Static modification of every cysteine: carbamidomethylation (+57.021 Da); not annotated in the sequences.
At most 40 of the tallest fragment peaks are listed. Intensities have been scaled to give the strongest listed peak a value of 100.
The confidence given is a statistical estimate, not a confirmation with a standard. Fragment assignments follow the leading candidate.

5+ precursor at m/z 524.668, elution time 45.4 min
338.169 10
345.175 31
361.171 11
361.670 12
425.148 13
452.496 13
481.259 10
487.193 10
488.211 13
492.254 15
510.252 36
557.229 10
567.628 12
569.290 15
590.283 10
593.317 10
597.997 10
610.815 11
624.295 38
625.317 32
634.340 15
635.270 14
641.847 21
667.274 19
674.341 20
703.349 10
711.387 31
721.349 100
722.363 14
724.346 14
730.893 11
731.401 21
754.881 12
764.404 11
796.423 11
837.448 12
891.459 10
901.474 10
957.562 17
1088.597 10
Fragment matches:
y3-H2O	345.175
internal HVIM	481.259
b4-NH3	487.193
internal PNFE	488.211
y4-H2O	492.254
y4	510.252
y5	624.295
b11^2	674.341
y6-H2O	703.349
y6	721.349
b12^2	730.893
y13^2	754.881
b13^2	796.423
y8	891.459
Best match: M[+15.9949]NNKPLFLHHVIMHGIPNFESK (confidence 90%)
Modified residues: oxidation on M1 | Monoisotopic mass: 2618.3250 Da | Intensity explained: 46% | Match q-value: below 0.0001 | Measured neutral mass: 2618.304 Da

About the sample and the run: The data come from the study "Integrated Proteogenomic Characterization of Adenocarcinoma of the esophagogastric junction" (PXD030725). In terms of species, the sample is from Homo sapiens. Recorded for this sample: material: esophagogastric junction tissue. Protein cleavage by trypsin. Measurements were performed with autoflex as the instrument.